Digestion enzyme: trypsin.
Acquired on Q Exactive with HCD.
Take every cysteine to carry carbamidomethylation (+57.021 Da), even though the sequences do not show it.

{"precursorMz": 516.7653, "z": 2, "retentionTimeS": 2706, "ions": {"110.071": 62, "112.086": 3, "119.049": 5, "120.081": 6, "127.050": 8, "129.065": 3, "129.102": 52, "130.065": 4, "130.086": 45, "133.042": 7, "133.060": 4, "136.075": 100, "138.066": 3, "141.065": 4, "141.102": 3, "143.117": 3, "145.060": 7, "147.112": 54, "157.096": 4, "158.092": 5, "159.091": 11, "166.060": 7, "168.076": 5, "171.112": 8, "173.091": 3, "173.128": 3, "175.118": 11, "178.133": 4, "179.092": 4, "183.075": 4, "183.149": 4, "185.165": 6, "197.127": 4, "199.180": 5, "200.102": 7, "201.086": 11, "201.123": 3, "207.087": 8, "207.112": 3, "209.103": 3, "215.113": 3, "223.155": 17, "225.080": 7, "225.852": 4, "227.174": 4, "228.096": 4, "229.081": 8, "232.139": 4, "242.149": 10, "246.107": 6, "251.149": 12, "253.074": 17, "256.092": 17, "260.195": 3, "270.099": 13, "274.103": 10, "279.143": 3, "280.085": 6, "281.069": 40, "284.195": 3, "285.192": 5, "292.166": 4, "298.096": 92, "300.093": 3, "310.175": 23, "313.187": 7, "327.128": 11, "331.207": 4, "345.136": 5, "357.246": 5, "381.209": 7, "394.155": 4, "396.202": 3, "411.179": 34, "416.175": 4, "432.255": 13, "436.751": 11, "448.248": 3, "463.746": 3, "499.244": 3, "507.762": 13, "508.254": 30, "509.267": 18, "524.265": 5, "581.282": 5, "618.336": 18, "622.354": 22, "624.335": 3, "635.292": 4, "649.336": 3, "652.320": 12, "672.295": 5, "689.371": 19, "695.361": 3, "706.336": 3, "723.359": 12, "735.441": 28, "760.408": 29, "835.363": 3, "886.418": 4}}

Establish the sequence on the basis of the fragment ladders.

With a charge of 2+, the precursor at m/z 516.7653 amounts to 1031.516 Da as a neutral molecule.

Reading from the C-terminal end, the y series starts at water plus a proton (19.018):
y1 147.112: +128.094 = K
y2 310.175: +163.063 = Y
y3 381.209: +71.034 = A
y? 509.267: +128.058 = a gap consistent with Q, or A + G
y? 622.354: +113.087 = L/I
y? 735.441: +113.087 = L/I
Remaining mass between the last y ion and MH+: 297.08 = a gap consistent with C(+57.02) + H

The b-ion series, read from the N-terminus, with a start of 1.007 (one proton):
b2 298.096: +297.089 = a gap consistent with C(+57.02) + H
b3 411.179: +113.083 = L/I
b4 524.265: +113.086 = L/I
b5 581.282: +57.017 = G
b6 652.320: +71.038 = A
b7 723.359: +71.039 = A
b8 886.418: +163.059 = Y
Delta (MH+ - H2O - last b): 128.09 = K

Putting the steps together: (297.089 Da)LLGAAYK. This is not a full sequence. Read L as L or I.

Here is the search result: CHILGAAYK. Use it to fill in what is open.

The gap of 297.089 is C[+57.0215]H, calculated 297.090.
Peptide mass: 1031.522 Da (calculated).

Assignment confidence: very high, 99%
Peaks accounted for: immonium Y = 136.075, b2 = 298.096, immonium H = 110.071, y1 = 147.112, y1-H2O = 129.102, y1-NH3 = 130.086, b3 = 411.179, prec-NH3(2+) = 508.254, y7 = 735.441, y2 = 310.175, y6 = 622.354, y5 = 509.267, int HI-CO = 223.155, prec-H2O(2+) = 507.762, a2 = 270.099, int HI = 251.149, b6 = 652.320, b7 = 723.359, y8(2+) = 436.751, int LGA = 242.149, int LG = 171.112, int LGAA = 313.187, a1 = 133.042, int GAA = 200.102, y3 = 381.209, b2-H2O = 280.085, int IL-CO = 199.180, b4 = 524.265, b5 = 581.282, b8 = 886.418, y2-H2O = 292.166, int IL = 227.174, int ILG = 284.195, int GA = 129.065, a7 = 695.361, int LG-CO = 143.117